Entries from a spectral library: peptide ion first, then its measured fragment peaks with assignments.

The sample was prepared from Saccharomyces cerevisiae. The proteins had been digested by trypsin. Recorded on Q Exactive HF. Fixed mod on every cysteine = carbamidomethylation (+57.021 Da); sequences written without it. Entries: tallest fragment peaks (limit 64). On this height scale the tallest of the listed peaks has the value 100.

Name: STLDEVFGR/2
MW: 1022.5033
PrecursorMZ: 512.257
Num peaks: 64
72.0814 24 immonium V
76.1673 2
84.0813 7
86.0969 100 immonium L/I
94.4754 2
95.1450 2
98.0604 3
101.0712 2
102.0552 6 immonium E
107.4092 2
110.0714 14
116.0707 23
120.0809 35 immonium F
128.1071 3
129.1023 10
134.2039 2
136.0756 12
140.2876 2
143.0813 12
147.1128 4
156.0765 2
157.0972 3
158.0926 6 y1-NH3
159.1127 9
161.0920 13 a2
166.0864 2
169.1332 2
171.0761 9 b2-H2O
175.1187 14 y1
183.1129 8
187.1439 10
189.0869 11 b2
195.0882 2
197.1281 3
200.1391 2
201.1232 17 internal-LD-CO
211.1068 2
213.9066 12
217.0813 3 internal-DE-CO
229.1181 12 internal-LD
232.1402 2 y2
245.0766 6 internal-DE
262.1391 2
284.1609 2 b3-H2O
288.2029 17
300.1549 4
302.7873 2
332.9116 1
344.1445 2 internal-DEV
358.1587 2 internal-LDE
362.1815 7 y3-NH3
379.2074 12 y3
478.2763 12 y4
540.2866 2
589.3076 2 y5-H2O
597.3096 7
607.3203 20 y5
680.3830 2
696.2169 2
710.3888 3
722.3442 19 y6
745.1199 2
835.4274 7 y7
1060.9303 2
Confidence in the match: 99%

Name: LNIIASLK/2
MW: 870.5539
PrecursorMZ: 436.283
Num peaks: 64
69.0705 1
70.0658 4
72.0814 18
84.0450 18
86.0970 100 immonium L/I
101.0713 12
110.0716 9
120.0810 67
129.1023 16 y1-H2O
132.1021 1
136.0757 31
144.0806 5
147.1127 29 y1
155.1179 1
158.0924 1
162.0913 13
166.0862 20
169.1334 1
173.1285 4
183.1128 12
187.1441 4
197.1284 7
200.1390 9 a2
207.1127 98
211.1078 7 b2-NH3
215.1385 6
219.1491 1
220.1526 4
223.1555 1
227.1750 4
228.1342 22 b2
231.1124 9
234.1234 4
235.1075 8
237.1235 11
242.1862 4 y2-H2O
249.1596 8
251.1502 16
254.1498 6 internal-IAS-H2O
260.1968 18 y2
265.1181 9
272.1599 5 internal-IAS
276.1340 4
277.1184 5
281.0882 2
296.1964 12
341.2182 3 b3
344.1956 1
347.2281 8 y3
360.1914 17
366.1770 32
378.2023 3
394.1724 8
400.2551 3 y4-H2O
409.2805 1
418.2657 12 y4
423.2601 3
451.2649 3
465.2448 3
479.2603 6
524.3086 5
531.3499 6 y5
637.3926 4
644.4348 1 y6
Confidence in the match: 99%